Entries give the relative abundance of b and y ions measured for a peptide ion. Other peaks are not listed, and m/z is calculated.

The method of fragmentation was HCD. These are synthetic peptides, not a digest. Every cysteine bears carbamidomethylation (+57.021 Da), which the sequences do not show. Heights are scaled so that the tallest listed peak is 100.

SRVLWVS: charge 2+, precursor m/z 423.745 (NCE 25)
106.050 23 y1
205.118 14 y2
244.140 2 b2
321.690 13 b5++
343.209 2 b3
371.224 3 b6++
391.198 1 y3
456.293 21 b4
642.372 100 b5
741.441 36 b6

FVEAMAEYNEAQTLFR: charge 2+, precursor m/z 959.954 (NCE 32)
175.119 25 y1
247.144 93 b2
322.187 26 y2
376.187 61 b3
435.271 15 y3
447.224 56 b4
536.319 29 y4
578.264 11 b5
649.301 8 b6
664.378 20 y5
735.415 43 y6
778.344 5 b7
864.457 22 y7
941.407 1 b8
978.500 60 y8
1141.564 81 y9
1184.493 1 b10
1270.606 72 y10
1341.643 100 y11
1472.684 41 y12
1543.721 21 y13
1672.764 15 y14

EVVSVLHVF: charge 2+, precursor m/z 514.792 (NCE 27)
166.086 10 y1
229.118 42 b2
265.155 3 y2
307.687 1 y5++
328.187 5 b3
351.203 3 y6++
400.737 14 y7++
402.214 27 y3
415.219 1 b4
450.271 3 y8++
514.287 2 b5
515.298 47 y4
614.366 28 y5
627.371 1 b6
701.398 100 y6
764.430 1 b7
800.466 59 y7
863.499 1 b8
899.535 1 y8

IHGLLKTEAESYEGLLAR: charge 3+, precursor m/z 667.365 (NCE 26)
175.119 9 y1
246.156 6 y2
251.150 42 b2
308.172 4 b3
359.240 6 y3
421.256 3 b4
472.324 5 y4
482.285 4 b9++
529.346 31 y5
534.340 6 b5
546.806 9 b10++
590.322 13 b11++
658.388 27 y6
671.854 4 b12++
733.878 7 y13++
736.375 13 b13++
764.886 5 b14++
790.420 7 y14++
821.452 22 y7
846.962 4 y15++
875.473 100 y16++
908.484 23 y8
913.488 4 b17++
944.002 5 y17++
1037.526 9 y9
1108.563 9 y10
1237.606 3 y11
1338.654 5 y12

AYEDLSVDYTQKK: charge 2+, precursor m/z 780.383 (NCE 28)
147.113 7 y1
235.108 49 b2
364.150 19 b3
479.177 39 b4
504.314 17 y4
541.298 14 y9++
592.261 16 b5
598.812 12 y10++
663.333 43 y11++
667.377 19 y5
744.864 23 y12++
782.404 45 y6
881.473 35 y7
968.505 100 y8
1081.589 31 y9
1196.616 40 y10
1325.658 34 y11

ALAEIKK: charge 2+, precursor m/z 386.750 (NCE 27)
147.113 9 y1
185.128 26 b2
256.166 2 b3
275.208 2 y2
294.689 3 y5++
351.231 3 y6++
388.292 3 y3
517.334 21 y4
588.372 100 y5
701.456 6 y6

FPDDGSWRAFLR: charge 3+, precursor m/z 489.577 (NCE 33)
175.119 9 y1
218.139 1 y3++
245.128 2 b2
288.203 1 y2
331.708 1 y5++
360.155 1 b3
424.748 1 y6++
435.271 1 y3
468.264 2 y7++
475.182 1 b4
496.775 51 y8++
506.309 4 y4
516.730 1 b9++
554.288 49 y9++
611.802 100 y10++
660.328 83 y11++
1032.453 1 b9

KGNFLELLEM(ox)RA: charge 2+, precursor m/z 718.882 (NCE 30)
186.124 18 b2
246.156 10 y2
300.167 26 b3
393.191 58 y3
447.235 37 b4
522.234 45 y4
560.319 48 b5
626.324 5 y10++
635.318 51 y5
674.358 28 b11++
689.362 46 b6
748.402 77 y6
802.446 35 b7
877.445 100 y7
915.530 26 b8
990.529 71 y8
1044.572 43 b9
1137.597 25 y9
1251.640 13 y10
1308.662 42 y11

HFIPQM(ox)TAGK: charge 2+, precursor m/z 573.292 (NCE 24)
147.113 3 y1
204.134 8 y2
275.171 3 y3
285.135 85 b2
374.687 5 y7++
376.219 3 y4
385.686 3 b6++
398.219 52 b3
431.229 1 y8++
436.210 1 b7++
471.729 1 b8++
500.239 1 b9++
504.763 2 y9++
523.254 2 y5
623.330 2 b5
748.366 100 y7
770.365 2 b6
861.450 67 y8
871.413 1 b7
942.450 8 b8
999.472 4 b9
1008.518 32 y9

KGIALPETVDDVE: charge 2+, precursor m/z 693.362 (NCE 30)
148.060 38 y1
186.124 1 b2
247.129 22 y2
299.208 6 b3
362.156 2 y3
370.245 14 b4
405.740 6 b8++
455.274 2 b9++
477.183 2 y4
483.329 100 b5
512.787 4 b10++
570.301 6 b11++
580.382 2 b6
619.835 2 b12++
677.299 2 y6
709.424 18 b7
810.472 26 b8
903.394 17 y8
909.540 19 b9
1024.567 10 b10
1139.594 83 b11
1238.663 13 b12